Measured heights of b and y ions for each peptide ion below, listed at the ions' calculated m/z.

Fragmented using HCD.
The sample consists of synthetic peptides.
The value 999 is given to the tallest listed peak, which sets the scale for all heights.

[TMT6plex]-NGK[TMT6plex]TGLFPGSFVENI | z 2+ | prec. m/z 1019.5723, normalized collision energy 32
(132.10 30) <y1>
(246.14 70) <y2>
(344.21 70) <b1>
(474.26 30) <y4>
(588.86 669) <b7^2>
(637.39 30) <b8^2>
(665.90 110) <b9^2>
(709.41 579) <b10^2>
(758.49 70) <b3>
(782.95 969) <b11^2>
(832.48 829) <b12^2>
(859.54 80) <b4>
(862.43 380) <y8>
(897.00 999) <b13^2>
(916.56 70) <b5>
(954.03 480) <b14^2>
(1009.50 60) <y9>
(1029.65 320) <b6>
(1176.71 629) <b7>
(1417.82 40) <b10>

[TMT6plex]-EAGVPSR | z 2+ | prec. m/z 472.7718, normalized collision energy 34
(175.12 421) <y1>
(359.20 263) <y3>
(430.25 53) <b2>
(487.27 315) <b3>
(515.29 53) <y5>
(586.34 999) <b4>
(770.42 158) <b6>

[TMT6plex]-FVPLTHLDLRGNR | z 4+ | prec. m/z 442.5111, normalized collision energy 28
(175.12 10) <y1>
(308.19 999) <y5^2>
(327.52 60) <y8^3>
(346.18 20) <y3>
(361.20 40) <y9^3>
(365.70 30) <y6^2>
(377.24 80) <b1>
(422.24 110) <y7^2>
(431.25 40) <y11^3>
(462.78 40) <b6^2>
(476.31 390) <b2>
(490.77 260) <y8^2>
(541.30 380) <y9^2>
(576.83 300) <b8^2>
(597.84 70) <y10^2>
(615.37 20) <y5>
(646.37 50) <y11^2>
(686.44 60) <b4>
(787.49 40) <b5>